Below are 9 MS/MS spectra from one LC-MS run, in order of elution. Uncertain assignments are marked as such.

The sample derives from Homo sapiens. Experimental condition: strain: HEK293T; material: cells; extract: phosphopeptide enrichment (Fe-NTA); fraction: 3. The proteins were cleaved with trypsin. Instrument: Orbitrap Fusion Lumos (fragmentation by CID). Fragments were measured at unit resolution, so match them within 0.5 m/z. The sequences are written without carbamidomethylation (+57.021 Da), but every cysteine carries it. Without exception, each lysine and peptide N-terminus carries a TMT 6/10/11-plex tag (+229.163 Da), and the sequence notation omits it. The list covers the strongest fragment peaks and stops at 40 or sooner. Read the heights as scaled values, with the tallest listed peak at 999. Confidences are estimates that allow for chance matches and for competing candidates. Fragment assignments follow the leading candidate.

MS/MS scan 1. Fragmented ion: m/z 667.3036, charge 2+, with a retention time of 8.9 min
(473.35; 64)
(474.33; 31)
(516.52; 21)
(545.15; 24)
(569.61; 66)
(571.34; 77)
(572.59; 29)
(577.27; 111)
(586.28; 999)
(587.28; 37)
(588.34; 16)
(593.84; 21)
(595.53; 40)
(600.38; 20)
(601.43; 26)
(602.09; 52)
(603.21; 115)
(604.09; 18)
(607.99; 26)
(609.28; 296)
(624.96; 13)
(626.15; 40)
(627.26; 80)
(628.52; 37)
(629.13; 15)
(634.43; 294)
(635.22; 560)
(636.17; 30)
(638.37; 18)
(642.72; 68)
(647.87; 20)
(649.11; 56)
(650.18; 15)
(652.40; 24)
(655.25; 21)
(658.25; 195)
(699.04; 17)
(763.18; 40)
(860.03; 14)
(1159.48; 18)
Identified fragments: 571.34: b3; 1159.48: b9; 473.35: b3-H3PO4; 658.25: p-H2O++
First choice: SSS(ph)M(ox)AAGLER (40%); else S(ph)SSM(ox)AAGLER (25%); else SS(ph)SM(ox)AAGLER (20%)

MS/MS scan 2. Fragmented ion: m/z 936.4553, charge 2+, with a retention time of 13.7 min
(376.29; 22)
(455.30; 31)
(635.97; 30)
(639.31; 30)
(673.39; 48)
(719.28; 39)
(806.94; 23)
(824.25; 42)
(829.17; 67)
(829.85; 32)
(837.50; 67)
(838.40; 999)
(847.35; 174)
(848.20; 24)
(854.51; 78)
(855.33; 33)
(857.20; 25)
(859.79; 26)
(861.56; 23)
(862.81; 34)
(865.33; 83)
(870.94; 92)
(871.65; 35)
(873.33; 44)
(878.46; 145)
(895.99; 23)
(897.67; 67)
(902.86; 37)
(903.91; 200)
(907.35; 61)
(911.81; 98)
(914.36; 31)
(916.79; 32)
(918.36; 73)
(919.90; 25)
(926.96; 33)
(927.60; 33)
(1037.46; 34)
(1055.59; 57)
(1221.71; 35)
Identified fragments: 376.29: y1; 673.39: y4; 871.65: y6; 1055.59: y8; 914.36: b5; 854.51: y6-NH3; 1037.46: y8-H2O; 1221.71: y10-H3PO4; 455.30: b2-H3PO4; 719.28: b4-H3PO4; 927.60: p-H2O++; 855.33: y6-NH3 iso1
First choice: RS(ph)PS(ph)PSPTPEAK (85%); else RS(ph)PSPS(ph)PTPEAK (10%)
Order taken from the database: R1-S4, P7-T8, P9-A11

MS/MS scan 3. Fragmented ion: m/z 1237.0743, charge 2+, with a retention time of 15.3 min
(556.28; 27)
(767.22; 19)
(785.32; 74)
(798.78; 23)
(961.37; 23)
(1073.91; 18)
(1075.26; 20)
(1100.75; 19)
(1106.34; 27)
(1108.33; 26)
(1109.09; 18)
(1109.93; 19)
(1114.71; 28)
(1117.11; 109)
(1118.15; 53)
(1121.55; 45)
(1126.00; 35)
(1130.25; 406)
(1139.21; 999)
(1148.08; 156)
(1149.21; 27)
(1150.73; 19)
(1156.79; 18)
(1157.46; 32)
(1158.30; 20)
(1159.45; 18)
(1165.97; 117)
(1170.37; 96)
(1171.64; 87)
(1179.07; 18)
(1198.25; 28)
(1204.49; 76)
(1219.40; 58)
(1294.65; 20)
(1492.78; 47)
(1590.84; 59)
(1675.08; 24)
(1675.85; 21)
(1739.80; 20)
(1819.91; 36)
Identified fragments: 556.28: y4; 1294.65: y10; 1590.84: y13; 1108.33: b8; 1492.78: y13-H3PO4; 785.32: b6-H3PO4; 1819.91: b15-H3PO4
First choice: QGSITS(ph)PQANEQSVT(ph)PQRR (50%); else QGSITS(ph)PQANEQS(ph)VTPQRR (20%); else QGS(ph)ITSPQANEQSVT(ph)PQRR (10%); else something else (20%)

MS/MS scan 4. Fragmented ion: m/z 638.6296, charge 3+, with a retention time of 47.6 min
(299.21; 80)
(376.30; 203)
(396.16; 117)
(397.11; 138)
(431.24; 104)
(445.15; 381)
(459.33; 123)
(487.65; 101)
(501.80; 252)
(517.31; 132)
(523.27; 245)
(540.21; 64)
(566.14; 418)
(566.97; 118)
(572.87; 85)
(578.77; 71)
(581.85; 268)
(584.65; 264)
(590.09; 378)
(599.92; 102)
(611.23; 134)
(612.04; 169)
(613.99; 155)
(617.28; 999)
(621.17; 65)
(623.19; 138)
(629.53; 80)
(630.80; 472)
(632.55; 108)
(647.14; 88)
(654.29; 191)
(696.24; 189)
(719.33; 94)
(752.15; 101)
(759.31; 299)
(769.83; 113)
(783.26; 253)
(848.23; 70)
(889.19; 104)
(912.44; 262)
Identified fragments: 376.30: y1; 523.27: y2; 783.26: y4; 912.44: y5; 759.31: y10++; 397.11: b1; 623.19: b3; 752.15: b4; 889.19: b5; 445.15: b5++; 501.80: b6++; 566.14: b7++; 630.80: b8++; 696.24: b9++; 769.83: b10++; 572.87: y7-H2O++; 517.31: b7-H3PO4++; 396.16: b2-H3PO4 or b5-H3PO4++; 581.85: y7++ or b8-H3PO4++; 654.29: y3 or b4-H3PO4; 632.55: p-H2O+++
First choice: S(ph)PEEHLEEMM(ox)K (99%)
Order taken from the database: P2-E3

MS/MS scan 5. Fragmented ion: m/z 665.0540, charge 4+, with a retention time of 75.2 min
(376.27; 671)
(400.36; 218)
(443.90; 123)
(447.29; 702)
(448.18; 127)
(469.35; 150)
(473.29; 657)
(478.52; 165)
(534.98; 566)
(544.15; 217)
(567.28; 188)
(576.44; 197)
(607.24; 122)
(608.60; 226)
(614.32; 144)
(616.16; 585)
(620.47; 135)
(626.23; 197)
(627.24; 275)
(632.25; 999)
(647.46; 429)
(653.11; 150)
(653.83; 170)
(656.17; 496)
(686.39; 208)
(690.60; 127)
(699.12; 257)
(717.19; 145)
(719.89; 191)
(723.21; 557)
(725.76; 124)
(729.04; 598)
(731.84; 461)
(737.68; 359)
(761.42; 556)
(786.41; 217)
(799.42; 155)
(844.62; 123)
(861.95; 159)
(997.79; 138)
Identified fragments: 376.27: y1; 447.29: y2; 576.44: y3; 473.29: y6++; 686.39: b5; 799.42: b6; 997.79: b16++; 448.18: y2 iso1
First choice: ASQGLLSS(ph)IENSESDS(ph)SEAK (10%); else ASQGLLSSIENS(ph)ESDS(ph)SEAK (10%); else ASQGLLSS(ph)IENSESDSS(ph)EAK (10%); else ASQGLLSSIENS(ph)ESDSS(ph)EAK (10%); else something else (60%)

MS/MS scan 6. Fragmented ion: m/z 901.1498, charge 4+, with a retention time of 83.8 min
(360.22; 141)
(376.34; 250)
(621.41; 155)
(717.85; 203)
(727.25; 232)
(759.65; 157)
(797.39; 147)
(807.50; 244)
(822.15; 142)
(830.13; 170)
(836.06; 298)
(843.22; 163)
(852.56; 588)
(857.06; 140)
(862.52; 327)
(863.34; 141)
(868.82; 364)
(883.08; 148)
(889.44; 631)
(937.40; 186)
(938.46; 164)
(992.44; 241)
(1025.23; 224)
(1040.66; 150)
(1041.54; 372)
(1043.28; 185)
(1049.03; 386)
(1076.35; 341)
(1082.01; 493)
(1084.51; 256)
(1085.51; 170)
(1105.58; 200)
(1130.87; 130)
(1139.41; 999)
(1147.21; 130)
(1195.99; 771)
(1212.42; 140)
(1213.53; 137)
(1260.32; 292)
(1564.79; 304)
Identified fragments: 360.22: y3; 822.15: y7; 937.40: y8; 1084.51: y9; 1212.42: y10; 727.25: b5; 621.41: b10++; 843.22: b14++; 1139.41: b20++; 1195.99: b21++; 1040.66: b19-H3PO4++ or b18++; 1085.51: y9 iso1
First choice: AEPEAGEEQAGDDRDS(ph)GGPVLQFDYEAVANR (90%)
Order taken from the database: A1-A5, G6-A10, G11-R14, D15-V20, Y25-V28, A29-R31

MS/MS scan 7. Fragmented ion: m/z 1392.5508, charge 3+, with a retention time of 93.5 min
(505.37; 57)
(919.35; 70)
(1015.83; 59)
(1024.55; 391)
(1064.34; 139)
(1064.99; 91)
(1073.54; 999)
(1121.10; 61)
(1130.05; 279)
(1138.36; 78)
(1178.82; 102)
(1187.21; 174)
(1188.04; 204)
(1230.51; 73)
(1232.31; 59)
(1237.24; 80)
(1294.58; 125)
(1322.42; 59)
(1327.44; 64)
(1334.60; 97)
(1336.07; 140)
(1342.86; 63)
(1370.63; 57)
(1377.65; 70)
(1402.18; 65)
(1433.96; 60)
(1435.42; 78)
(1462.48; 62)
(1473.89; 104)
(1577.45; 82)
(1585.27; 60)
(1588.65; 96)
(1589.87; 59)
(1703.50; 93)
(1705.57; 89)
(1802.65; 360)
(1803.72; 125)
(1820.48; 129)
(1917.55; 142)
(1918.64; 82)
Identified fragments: 505.37: y2; 1232.31: y8; 1462.48: y10; 1577.45: y11; 1705.57: y13; 1820.48: y14; 1073.54: y17++; 1130.05: y18++; 1187.21: y19++; 1237.24: y20++; 1294.58: y21++; 1473.89: y25++; 1230.51: b8; 1588.65: b12; 1703.50: b13; 1802.65: b14; 1917.55: b15; 919.35: y6-H2O; 1138.36: y19-H3PO4++; 1327.44: b10-NH3; 1024.55: y17-H3PO4++ or y16++; 1064.34: b17++ or y17-H2O++; 1803.72: b14 iso1; 1918.64: b15 iso1
First choice: FSEMM(ox)NNMGGDEDVDLPEVDGADDDS(ph)QDSDDEK (25%); else FSEM(ox)MNNMGGDEDVDLPEVDGADDDS(ph)QDSDDEK (25%); else FSEMMNNM(ox)GGDEDVDLPEVDGADDDSQDS(ph)DDEK (20%); else FSEMMNNM(ox)GGDEDVDLPEVDGADDDS(ph)QDSDDEK (15%)

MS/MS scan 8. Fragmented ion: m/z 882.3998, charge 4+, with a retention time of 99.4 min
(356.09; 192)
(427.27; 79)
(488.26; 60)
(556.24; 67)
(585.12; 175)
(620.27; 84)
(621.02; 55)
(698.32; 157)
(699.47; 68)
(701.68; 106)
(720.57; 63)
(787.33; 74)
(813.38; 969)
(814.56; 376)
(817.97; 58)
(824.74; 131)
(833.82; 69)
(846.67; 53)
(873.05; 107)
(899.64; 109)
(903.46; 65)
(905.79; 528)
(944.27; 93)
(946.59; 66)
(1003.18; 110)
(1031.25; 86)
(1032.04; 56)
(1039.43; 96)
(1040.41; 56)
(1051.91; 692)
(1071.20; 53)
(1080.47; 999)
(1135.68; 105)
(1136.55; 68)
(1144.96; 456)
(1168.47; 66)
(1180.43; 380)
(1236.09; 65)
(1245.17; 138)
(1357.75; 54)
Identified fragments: 427.27: y3; 946.59: y16++; 1003.18: y17++; 1051.91: y18++; 701.68: y18+++; 1080.47: y19++; 720.57: y19+++; 1144.96: y20++; 1180.43: y21++; 1357.75: y24++; 905.79: y24+++; 488.26: b2; 585.12: b3; 698.32: b4; 813.38: b5; 1039.43: b7; 1168.47: b8; 620.27: b9++; 1031.25: y19-H3PO4++; 1135.68: y20-H2O++; 873.05: y23+++ or y24-H3PO4+++; 899.64: y24-H2O+++ or y24-NH3+++; 699.47: b4 iso1; 814.56: b5 iso1; 1040.41: b7 iso1
First choice: EEPLDPEEAEGPLSLVTTANHS(ph)PDFDHDR (80%); else EEPLDPEEAEGPLSLVT(ph)TANHSPDFDHDR (5%); else EEPLDPEEAEGPLS(ph)LVTTANHSPDFDHDR (5%); else EEPLDPEEAEGPLSLVTT(ph)ANHSPDFDHDR (5%)

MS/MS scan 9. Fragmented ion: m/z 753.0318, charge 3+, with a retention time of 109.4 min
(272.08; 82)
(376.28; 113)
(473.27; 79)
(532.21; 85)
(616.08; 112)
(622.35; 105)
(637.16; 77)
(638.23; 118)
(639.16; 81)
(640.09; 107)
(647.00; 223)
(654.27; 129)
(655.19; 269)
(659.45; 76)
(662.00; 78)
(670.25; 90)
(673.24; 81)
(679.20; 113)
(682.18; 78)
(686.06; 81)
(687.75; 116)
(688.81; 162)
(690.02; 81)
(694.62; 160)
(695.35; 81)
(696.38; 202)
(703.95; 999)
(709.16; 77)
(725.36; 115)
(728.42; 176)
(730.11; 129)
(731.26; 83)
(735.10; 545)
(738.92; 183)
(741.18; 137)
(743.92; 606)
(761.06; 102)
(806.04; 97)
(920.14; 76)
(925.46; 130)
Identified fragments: 272.08: y2; 532.21: y4; 806.04: b12++; 920.14: b14++
First choice: IEESITEDLS(ph)LADLM(ox)PR (60%); else IEES(ph)ITEDLSLADLM(ox)PR (20%); else IEESIT(ph)EDLSLADLM(ox)PR (10%)